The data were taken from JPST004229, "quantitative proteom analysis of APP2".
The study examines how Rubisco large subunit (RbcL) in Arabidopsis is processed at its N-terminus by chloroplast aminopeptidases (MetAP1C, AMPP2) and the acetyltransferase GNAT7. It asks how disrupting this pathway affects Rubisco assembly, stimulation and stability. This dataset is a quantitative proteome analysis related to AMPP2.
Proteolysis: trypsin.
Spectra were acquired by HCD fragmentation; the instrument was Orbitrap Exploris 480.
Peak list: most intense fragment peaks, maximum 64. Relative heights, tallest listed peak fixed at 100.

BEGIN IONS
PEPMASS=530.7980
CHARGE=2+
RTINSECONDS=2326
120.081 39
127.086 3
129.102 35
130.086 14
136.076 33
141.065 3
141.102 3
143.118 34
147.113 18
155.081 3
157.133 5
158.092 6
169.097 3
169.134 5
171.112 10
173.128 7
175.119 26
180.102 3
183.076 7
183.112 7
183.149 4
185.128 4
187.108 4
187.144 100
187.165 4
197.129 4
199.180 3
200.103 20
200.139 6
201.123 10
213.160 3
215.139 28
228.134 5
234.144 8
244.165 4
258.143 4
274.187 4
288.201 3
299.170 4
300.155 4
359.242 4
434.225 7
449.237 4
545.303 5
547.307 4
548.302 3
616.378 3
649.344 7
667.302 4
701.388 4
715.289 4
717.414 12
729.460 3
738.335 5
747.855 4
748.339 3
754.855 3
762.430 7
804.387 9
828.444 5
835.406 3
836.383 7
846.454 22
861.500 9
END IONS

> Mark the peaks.
a2: 187.144
y1-H2O: 129.102
b2: 215.139
y8: 846.454
y1: 147.113
y1-NH3: 130.086
y7: 717.414
y2: 234.144
y4: 434.225
y8-H2O: 828.444
y5: 547.307
b2-H2O: 197.129
internal LEG: 300.155

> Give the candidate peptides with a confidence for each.
TLEGLIAESK [99%]

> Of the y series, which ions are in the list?
y1, y2, y4, y5, y7 and y8.